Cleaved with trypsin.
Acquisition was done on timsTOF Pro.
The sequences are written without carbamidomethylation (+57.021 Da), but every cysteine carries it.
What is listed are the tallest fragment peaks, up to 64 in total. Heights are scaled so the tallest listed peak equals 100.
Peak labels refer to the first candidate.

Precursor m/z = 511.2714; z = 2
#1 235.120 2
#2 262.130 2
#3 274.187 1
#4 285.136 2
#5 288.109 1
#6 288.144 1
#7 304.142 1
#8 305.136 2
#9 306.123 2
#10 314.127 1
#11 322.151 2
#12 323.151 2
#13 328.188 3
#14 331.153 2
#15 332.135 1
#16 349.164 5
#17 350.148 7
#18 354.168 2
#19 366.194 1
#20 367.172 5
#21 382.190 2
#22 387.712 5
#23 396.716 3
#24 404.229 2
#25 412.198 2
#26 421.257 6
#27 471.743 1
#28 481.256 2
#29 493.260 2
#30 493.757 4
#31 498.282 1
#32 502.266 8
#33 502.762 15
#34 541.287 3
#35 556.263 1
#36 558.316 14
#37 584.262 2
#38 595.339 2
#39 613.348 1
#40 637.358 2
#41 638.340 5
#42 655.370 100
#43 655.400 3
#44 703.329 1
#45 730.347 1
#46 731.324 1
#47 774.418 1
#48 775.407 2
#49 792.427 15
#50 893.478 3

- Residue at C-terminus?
  R = arginine.

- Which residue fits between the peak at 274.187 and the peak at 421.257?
  Subtraction gives 147.070, which matches the residue mass of phenylalanine (F) (147.068).

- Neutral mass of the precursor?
  From (m/z − 1.00728) × 2 we get 1020.528 Da.

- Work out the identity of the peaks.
  y(2) +VR: 274.187
y(3) +F: 421.257
y(4) +H: 558.316
y(5) +P: 655.370
y(5)^2+: 328.188
y(6) +H: 792.427
y(6)^2+: 396.716
y(7) +T: 893.478
b(3) +QTH: 367.172
y(3)-NH3: 404.229
y(4)-NH3: 541.287
y(5)-NH3: 638.340
y(6)-NH3: 775.407
b(3)-H2O: 349.164
b(3)-NH3: 350.148
b(5)-NH3: 584.262
b(6)-H2O: 730.347
b(6)-NH3: 731.324
prec-H2O^2+: 502.266
prec-NH3^2+: 502.762
HP internal: 235.120
HF internal: 285.136
PHF internal: 382.190
PHFV internal: 481.256

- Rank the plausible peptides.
  1) QTHPHFVR - 0.99

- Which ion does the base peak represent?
  That peak, m/z 655.370, is y(5): the last 5 residues (PHFVR), charge 1+.

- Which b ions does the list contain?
  b3.